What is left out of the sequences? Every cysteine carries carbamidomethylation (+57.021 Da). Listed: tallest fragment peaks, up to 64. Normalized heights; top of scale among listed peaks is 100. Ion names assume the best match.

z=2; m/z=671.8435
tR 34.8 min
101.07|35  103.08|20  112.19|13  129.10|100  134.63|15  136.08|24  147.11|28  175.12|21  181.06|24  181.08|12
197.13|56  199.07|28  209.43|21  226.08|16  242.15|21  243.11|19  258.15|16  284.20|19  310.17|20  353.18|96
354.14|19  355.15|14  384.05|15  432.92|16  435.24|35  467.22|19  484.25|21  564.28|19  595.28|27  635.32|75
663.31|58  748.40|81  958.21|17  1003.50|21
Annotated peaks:
m/z 129.10: y1-H2O+
m/z 353.18: b3+
m/z 748.40: y6+
m/z 635.32: y5+
m/z 197.13: a2+
m/z 101.07: Q immonium
m/z 435.24: y3+
m/z 147.11: y1+
m/z 595.28: b5+
m/z 242.15: LQ internal
m/z 484.25: LQNQ internal
m/z 243.11: QN internal
m/z 467.22: b4+
m/z 564.28: y4+
Shortlist: {"[Gln->pyro-Glu]-QLQNQLAECKK": "99%"}
Calculated monoisotopic mass: 1341.6711 Da; Matched intensity: 61%; Backbone bonds with an ion: 7 of 10; Organism: Homo sapiens; Residues whose order the peaks leave open: Q1-Q3, C9-K10

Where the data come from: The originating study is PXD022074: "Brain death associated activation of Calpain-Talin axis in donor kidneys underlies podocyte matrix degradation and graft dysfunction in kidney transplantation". Taxon: Homo sapiens. Experimental condition: run type: fraction series; material: kidney cortex biopsy, pooled; fraction: gel slice 07. The peptides come from proteins digested with trypsin. What were the spectra measured on? Q Exactive HF.